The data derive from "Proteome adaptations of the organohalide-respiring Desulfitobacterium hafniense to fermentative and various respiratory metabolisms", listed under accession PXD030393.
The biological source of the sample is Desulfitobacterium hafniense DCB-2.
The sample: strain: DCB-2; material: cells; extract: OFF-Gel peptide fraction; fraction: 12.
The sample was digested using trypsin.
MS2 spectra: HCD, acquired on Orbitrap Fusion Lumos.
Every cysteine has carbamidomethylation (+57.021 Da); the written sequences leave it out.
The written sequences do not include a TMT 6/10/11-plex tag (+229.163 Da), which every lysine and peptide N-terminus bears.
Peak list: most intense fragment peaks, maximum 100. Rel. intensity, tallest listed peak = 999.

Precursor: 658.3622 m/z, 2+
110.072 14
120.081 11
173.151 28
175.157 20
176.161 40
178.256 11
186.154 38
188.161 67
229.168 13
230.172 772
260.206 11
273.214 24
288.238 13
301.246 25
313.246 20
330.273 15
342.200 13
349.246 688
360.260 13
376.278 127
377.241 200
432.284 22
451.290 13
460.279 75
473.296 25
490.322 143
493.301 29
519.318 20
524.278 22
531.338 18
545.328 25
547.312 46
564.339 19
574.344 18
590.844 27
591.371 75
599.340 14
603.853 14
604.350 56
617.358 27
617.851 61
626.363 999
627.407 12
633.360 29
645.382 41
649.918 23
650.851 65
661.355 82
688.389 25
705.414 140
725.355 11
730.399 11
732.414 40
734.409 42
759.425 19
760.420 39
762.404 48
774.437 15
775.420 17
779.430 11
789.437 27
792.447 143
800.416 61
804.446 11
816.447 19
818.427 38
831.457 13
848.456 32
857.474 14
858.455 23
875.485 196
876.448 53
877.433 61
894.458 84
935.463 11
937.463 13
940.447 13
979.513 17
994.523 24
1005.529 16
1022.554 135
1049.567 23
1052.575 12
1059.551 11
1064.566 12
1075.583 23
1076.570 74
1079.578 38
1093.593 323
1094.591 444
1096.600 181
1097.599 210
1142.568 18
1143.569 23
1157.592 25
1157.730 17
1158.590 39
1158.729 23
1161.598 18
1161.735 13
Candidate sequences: {"FM(ox)SNTNK": 0.99}
PTMs: oxidation on M2
Calculated mass: 1314.7008 Da
Error: +6.9 ppm
Cleavages seen: 6 of 6
Taxon: Desulfitobacterium hafniense
Observed mass: 1314.710 Da
Explained peaks:
* 120.081 = immonium F
* 230.172 = tag ion
* 349.246 = a1
* 376.278 = y1
* 377.241 = b1
* 460.279 = b2-CH4SO
* 473.296 = y2-NH3
* 490.322 = y2
* 524.278 = b2
* 547.312 = b3-CH4SO
* 574.344 = y3-NH3
* 591.371 = y3
* 626.363 = prec-CH4SO^2
* 661.355 = b4-CH4SO
* 688.389 = y4-NH3
* 705.414 = y4
* 725.355 = b4
* 762.404 = b5-CH4SO
* 774.437 = y5-H2O
* 775.420 = y5-NH3
* 792.447 = y5
* 875.485 = y6-CH4SO
* 876.448 = b6-CH4SO
* 940.447 = b6